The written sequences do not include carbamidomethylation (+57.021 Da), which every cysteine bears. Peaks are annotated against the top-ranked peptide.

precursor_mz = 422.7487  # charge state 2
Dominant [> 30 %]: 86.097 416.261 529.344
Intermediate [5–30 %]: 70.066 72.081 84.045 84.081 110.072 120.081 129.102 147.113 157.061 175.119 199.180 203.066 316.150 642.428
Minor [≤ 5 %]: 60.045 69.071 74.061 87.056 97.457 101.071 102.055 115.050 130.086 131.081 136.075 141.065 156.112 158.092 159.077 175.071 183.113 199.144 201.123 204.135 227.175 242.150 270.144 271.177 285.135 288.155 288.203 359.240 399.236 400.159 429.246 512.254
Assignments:
  60.045 a1
  86.097 L/I immonium
  158.092 y1-17
  175.071 a2
  175.119 y1
  199.180 int LL-28
  203.066 b2
  227.175 int LL
  242.150 int LGA
  271.177 y2-17
  288.155 a3
  288.203 y2
  316.150 b3
  359.240 y3
  399.236 y4-17
  416.261 y4
  529.344 y5
  642.428 y6
Leading candidate: SDLLGALR
Assignment confidence: firm, 99%
Alternative assignments: none
Modifications: none; Elemental formula: C36H65N11O12; Theoretical neutral mass: 843.4814 Da; Mass error: +1.7 ppm; Matched intensity: 66%; Cleavages seen: 6 of 7; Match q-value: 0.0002; Measured neutral mass: 843.483 Da; Stretches of unproven order: S1-D2

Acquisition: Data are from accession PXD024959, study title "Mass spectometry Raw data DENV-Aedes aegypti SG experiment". Species listed for the study: Aedes aegypti and Dengue virus. DENV2 virions grown in C6/36 cells, sucrose-gradient purified, incubated 1 h at 30 °C with or without salivary gland extract, re-purified, heat inactivated, precipitated, trypsin digested; LC-MS/MS on Orbitrap; Mascot/Scaffold search. Digested with trypsin.